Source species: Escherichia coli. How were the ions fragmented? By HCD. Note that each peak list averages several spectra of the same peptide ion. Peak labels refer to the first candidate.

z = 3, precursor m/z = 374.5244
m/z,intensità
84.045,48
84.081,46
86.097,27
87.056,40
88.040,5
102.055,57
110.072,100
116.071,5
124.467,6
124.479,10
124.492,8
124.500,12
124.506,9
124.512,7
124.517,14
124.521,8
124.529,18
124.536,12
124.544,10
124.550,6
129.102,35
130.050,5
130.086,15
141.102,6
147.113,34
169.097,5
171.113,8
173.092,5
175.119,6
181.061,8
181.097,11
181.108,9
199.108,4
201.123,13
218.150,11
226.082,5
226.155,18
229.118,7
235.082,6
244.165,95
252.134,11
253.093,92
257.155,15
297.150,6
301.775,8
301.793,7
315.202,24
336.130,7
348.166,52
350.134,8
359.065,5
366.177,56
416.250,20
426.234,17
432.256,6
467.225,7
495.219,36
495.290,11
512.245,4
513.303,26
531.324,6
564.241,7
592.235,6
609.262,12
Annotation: 147.113 (y1 +K) | 244.165 (y2 +P) | 315.202 (y3 +A) | 416.250 (y4 +T) | 513.303 (y5 +P) | 257.155 (y5 2+) | 253.093 (b2 +HD) | 366.177 (b3 +L) | 495.219 (b4 +E) | 609.262 (b5 +N) | 129.102 (y1-H2O) | 130.086 (y1-NH3) | 226.155 (y2-H2O) | 495.290 (y5-H2O) | 426.234 (y8-H2O 2+) | 235.082 (b2-H2O) | 348.166 (b3-H2O) | 592.235 (b5-NH3) | 467.225 (a4) | 141.102 (int. AP-CO) | 169.097 (int. AP) | 171.113 (int. PT-CO) | 173.092 (int. TA) | 181.097 (int. PT-H2O) | 199.108 (int. PT) | 201.123 (int. DL-CO) | 229.118 (int. DL) | 84.045 (imm E-H2O) | 84.081 (imm K-NH3) | 86.097 (imm L/I) | 87.056 (imm N) | 88.040 (imm D) | 102.055 (imm E) | 110.072 (imm H)
Proposed sequence: HDLENPTAPK, probability 99%
Mods: none
Molecular formula: C48H76N14O17
Calculated monoisotopic mass: 1120.5513 Da
Intensity explained: 80%
Protein match: D-mannonate oxidoreductase (uxuB, P39160)
Position in protein: 150-159
Organism: Escherichia coli